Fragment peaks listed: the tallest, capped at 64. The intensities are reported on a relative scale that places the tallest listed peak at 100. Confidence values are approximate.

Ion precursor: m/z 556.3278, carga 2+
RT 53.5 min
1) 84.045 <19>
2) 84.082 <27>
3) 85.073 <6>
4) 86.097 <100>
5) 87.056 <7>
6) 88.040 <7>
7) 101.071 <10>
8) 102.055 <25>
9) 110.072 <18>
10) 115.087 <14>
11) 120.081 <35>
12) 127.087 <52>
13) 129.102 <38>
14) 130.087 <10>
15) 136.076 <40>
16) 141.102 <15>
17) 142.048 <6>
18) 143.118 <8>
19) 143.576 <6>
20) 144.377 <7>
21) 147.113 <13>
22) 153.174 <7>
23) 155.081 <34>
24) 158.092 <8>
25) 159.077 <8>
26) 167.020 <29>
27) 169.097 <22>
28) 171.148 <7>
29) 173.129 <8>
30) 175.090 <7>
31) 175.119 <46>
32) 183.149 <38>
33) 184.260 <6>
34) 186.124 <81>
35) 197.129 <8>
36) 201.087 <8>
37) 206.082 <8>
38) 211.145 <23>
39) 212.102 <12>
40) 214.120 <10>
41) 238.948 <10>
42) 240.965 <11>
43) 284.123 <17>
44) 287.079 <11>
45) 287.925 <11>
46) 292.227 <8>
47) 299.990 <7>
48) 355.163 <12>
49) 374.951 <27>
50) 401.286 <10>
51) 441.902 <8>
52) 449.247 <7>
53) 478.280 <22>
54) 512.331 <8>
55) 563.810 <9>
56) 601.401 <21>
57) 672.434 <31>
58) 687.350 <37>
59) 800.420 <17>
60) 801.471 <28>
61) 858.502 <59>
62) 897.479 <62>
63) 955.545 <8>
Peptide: VGPGEASLILR
Conf.: 0.99
Mods: none
Monoisotopic mass: 1110.6397 Da
Error: +1.2 ppm
Matched intensity: 36%
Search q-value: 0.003
Measured neutral mass: 1110.641 Da
Order taken from the database: V1-G2, S7-L8
Labelled peaks: imm E-H2O = 84.045, imm L/I = 86.097, imm E = 102.055, a2 = 129.102, y1-NH3 = 158.092, y1 = 175.119, internal GPG = 212.102, internal PGE = 284.123, internal PGEA = 355.163, y3 = 401.286, y9 2+ = 478.280, y5 = 601.401, y6 = 672.434, y7 = 801.471, y8 = 858.502, y9 = 955.545

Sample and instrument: Enzymatic digestion was performed using trypsin. Acquisition details: instrument Q Exactive, fragmentation HCD.